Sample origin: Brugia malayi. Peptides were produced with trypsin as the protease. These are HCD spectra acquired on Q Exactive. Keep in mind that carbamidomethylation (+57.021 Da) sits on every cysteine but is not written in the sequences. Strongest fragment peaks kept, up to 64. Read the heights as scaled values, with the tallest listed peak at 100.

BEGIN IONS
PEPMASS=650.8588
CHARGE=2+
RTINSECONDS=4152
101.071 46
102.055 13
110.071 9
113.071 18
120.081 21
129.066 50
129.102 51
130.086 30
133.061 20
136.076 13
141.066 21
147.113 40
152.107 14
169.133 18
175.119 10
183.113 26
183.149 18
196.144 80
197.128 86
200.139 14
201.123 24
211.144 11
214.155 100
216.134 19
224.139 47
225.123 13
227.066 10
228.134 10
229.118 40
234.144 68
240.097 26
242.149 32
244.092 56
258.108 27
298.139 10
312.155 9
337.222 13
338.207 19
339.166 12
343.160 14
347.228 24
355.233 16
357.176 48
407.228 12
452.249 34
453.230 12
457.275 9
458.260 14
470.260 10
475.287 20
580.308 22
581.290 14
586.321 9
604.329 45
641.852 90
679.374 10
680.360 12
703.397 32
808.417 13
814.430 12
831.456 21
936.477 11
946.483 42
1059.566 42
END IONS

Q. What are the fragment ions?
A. 147.113 y1 +K, 234.144 y2 +S, 347.228 y3 +I, 475.287 y4 +Q, 604.329 y5 +E, 703.397 y6 +V, 831.456 y7 +Q, 946.483 y8 +D, 1059.566 y9 +L, 242.149 b2 +QL, 355.233 b3 +L, 470.260 b4 +D, 129.102 y1-H2O, 130.086 y1-NH3, 216.134 y2-H2O, 457.275 y4-H2O, 458.260 y4-NH3, 586.321 y5-H2O, 814.430 y7-NH3, 407.228 y7-H2O 2+, 224.139 b2-H2O, 225.123 b2-NH3, 337.222 b3-H2O, 338.207 b3-NH3, 452.249 b4-H2O, 453.230 b4-NH3, 580.308 b5-H2O, 581.290 b5-NH3, 679.374 b6-H2O, 680.360 b6-NH3, 808.417 b7-H2O, 936.477 b8-H2O, 101.071 a1, 214.155 a2, 641.852 precursor-H2O 2+, 183.113 int IS-H2O, 200.139 int QV-CO, 201.123 int IS, 228.134 int QV, 229.118 int LD, 240.097 int EQ-H2O, 244.092 int DQ, 258.108 int EQ, 343.160 int DQV, 357.176 int LDQ, 102.055 imm E

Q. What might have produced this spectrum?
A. QLLDQVEQISK [99%]

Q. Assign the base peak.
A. Ion a2 is the peak at m/z 214.155: the first 2 residues (QL), charge 1+, minus CO.

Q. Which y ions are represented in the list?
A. y1, y2, y3, y4, y5, y6, y7, y8 and y9.

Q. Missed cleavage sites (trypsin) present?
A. There are none.

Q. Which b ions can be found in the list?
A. b2, b3 and b4.